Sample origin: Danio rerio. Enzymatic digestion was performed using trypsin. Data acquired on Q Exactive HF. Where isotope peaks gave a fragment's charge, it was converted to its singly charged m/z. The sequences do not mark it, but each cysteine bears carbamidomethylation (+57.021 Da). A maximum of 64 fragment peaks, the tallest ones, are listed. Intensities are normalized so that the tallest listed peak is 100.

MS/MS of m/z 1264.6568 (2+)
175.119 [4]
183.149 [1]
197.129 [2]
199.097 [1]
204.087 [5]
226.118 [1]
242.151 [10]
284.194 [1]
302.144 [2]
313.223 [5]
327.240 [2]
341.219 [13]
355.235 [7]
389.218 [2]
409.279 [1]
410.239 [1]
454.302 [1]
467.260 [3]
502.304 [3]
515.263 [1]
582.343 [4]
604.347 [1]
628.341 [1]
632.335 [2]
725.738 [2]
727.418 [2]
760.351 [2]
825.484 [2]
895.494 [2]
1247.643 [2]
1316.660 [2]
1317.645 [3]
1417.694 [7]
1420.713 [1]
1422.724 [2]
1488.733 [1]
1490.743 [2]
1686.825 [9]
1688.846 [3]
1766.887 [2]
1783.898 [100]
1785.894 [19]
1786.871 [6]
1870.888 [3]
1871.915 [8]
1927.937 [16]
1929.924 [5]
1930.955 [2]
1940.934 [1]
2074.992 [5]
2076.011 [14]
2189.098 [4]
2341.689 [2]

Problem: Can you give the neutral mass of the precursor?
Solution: Using (m/z − 1.00728) × 2, the mass is 2527.299 Da.

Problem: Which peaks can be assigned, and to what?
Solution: 175.119: y1 +R | 582.343: y4 +FFL | 895.494: y7 +ALE | 1316.660: y10 +YEE | 1417.694: y11 +T | 1488.733: y12 +A | 1686.825: y14 +PT | 1783.898: y15 +P | 1870.888: y16 +S | 1927.937: y17 +G | 2074.992: y18 +F | 242.151: b3 +VAA | 341.219: b4 +V | 454.302: b5 +I | 1766.887: y15-NH3 | 727.418: b8-H2O | 2076.011: b20-H2O | 313.223: a4 | 284.194: internal AVI | 355.235: internal AAVI

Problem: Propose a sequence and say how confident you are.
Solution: VAAVIFGSPPTATYEEALEFFLR (confidence 0.99)

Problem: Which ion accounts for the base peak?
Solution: m/z 1783.898, ion y15, the last 15 residues (PPTATYEEALEFFLR), charge 1+.

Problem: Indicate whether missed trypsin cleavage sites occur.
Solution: No.